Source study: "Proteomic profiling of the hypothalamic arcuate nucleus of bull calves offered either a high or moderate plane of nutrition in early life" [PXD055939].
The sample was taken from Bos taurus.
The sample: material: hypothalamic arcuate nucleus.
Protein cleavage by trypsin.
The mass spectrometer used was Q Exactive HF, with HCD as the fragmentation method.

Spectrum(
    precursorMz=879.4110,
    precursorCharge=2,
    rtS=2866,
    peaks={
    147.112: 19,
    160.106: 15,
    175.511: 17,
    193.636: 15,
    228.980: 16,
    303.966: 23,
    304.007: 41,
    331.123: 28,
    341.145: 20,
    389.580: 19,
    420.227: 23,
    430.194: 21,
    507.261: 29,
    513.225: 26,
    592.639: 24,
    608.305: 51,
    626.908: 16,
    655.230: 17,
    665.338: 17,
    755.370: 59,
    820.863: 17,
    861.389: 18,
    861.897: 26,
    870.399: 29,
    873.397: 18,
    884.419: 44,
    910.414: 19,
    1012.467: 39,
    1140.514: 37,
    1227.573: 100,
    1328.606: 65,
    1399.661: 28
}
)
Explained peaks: 1227.57 y10 | 1328.61 y11 | 755.37 y6 | 608.31 y5 | 884.42 y7 | 1012.47 y8 | 1140.51 y9 | 870.40 parent-H2O^2+ | 507.26 y4 | 331.12 internal-GSDA | 1399.66 y12 | 513.23 b6-H2O | 420.23 y3 | 430.19 b5 | 341.15 b4-H2O | 147.11 y1 | 820.86 y15-H2O^2+
Peptide call: VGSDATSQQEFTSC(cam)LK (confidence 0.90)
Formula: C72H116N20O29S
Monoisotopic mass: 1756.7938 Da
Precursor error: +7.8 ppm
Cleavages seen: 11 of 15
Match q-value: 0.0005
Taxon: Bos taurus
Observed mass: 1756.807 Da